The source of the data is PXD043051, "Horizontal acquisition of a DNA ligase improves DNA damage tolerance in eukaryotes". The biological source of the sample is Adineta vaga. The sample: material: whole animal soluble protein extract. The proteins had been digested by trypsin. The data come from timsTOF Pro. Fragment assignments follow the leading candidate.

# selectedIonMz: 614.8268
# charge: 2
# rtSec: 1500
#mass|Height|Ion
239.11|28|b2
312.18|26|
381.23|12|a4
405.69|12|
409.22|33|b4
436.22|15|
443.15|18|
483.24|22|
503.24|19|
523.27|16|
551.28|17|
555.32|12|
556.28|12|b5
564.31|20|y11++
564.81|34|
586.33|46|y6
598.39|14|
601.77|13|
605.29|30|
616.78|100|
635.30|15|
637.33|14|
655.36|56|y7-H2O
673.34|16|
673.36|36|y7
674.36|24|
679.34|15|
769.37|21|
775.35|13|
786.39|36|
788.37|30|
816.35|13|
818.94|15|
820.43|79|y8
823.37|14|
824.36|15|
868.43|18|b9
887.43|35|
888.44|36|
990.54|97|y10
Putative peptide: THGIFSGPAVSR
Assignment confidence: 99%
Runners-up: none close
Mods: none
Formula: C54H85N17O16
Calculated mass: 1227.6360 Da
Cleavages seen: 6 of 11
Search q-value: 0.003
Neutral mass: 1227.639 Da
Specificity: one end was not made by the enzyme
Stretches of unproven order: G3-I4, G7-A9, V10-R12